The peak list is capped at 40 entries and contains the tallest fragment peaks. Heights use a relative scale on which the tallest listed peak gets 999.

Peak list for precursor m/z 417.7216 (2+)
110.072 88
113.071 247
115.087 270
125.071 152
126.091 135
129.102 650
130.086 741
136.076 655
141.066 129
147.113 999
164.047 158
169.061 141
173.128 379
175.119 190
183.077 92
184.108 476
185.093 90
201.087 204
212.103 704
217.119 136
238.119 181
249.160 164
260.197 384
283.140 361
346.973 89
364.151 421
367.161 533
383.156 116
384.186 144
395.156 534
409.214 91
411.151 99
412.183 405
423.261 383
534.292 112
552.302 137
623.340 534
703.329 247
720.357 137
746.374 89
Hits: {"[Delta:H(2)C(2)]-ANAEYIK": 0.90}
Modifications: an acetaldehyde adduct on the N-terminus; Calculated mass: 833.4283 Da; Error: +0.4 ppm; Backbone bonds with an ion: 5 of 6; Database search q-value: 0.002; Measured neutral mass: 833.429 Da; Residues the ladder does not order: A1-N2
Peak annotations: 147.113 -> y1 | 130.086 -> y1-NH3 | 212.103 -> b2 | 136.076 -> immonium Y | 129.102 -> y1-H2O | 623.340 -> y5 | 395.156 -> b4-NH3 | 184.108 -> a2 | 364.151 -> internal AEY | 412.183 -> b4 | 260.197 -> y2 | 423.261 -> y3 | 283.140 -> b3 | 201.087 -> internal AE | 384.186 -> a4 | 552.302 -> y4 | 720.357 -> y6-NH3 | 534.292 -> y4-H2O | 183.077 -> internal AE-H2O

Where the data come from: This sample is of Homo sapiens origin. The peptides result from digestion with trypsin. Data acquired on Orbitrap Exploris 480. The peak lists were processed by MaxQuant, which moves fragments of known charge to their 1+ m/z.